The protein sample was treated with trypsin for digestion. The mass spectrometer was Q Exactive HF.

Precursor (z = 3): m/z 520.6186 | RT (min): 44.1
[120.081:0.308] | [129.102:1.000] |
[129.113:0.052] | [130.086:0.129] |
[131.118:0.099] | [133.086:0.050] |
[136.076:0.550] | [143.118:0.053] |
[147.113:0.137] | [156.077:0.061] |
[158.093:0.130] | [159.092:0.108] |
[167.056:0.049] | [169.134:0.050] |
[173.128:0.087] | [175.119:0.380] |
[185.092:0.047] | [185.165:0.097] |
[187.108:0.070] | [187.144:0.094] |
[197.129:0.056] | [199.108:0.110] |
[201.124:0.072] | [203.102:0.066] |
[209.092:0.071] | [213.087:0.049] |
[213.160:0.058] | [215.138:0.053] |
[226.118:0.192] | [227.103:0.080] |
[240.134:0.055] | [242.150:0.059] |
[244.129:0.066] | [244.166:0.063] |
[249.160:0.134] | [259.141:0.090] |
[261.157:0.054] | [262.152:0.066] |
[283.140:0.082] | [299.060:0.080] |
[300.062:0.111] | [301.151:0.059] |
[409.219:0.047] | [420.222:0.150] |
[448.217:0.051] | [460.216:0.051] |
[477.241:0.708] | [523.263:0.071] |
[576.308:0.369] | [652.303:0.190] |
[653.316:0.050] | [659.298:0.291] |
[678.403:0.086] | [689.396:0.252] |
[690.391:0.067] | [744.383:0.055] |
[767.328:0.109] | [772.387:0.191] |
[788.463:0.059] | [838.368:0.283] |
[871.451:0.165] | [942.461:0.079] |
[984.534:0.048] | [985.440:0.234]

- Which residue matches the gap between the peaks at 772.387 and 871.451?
  The match is valine (V): gap 99.064, residue mass 99.068.

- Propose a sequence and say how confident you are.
  KSDVNDIVLVGGSTR
Confidence: 0.98

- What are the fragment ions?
    175.119 y1 +R
  420.222 y4 +GST
  477.241 y5 +G
  576.308 y6 +V
  689.396 y7 +L
  788.463 y8 +V
  659.298 b6
  772.387 b7 +I
  871.451 b8 +V
  984.534 b9 +L
  158.093 y1-NH3
  259.141 y2-NH3
  460.216 y5-NH3
  199.108 b2-NH3
  301.151 int. VGGS
  129.113 imm R

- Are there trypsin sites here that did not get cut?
  It contains 1, located after K1.

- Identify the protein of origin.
  Endoplasmic reticulum chaperone BiP (ALT_4418, A0AAN4PI41, Aspergillus lentulus), residues 372 to 386 (shared; other genes: 2).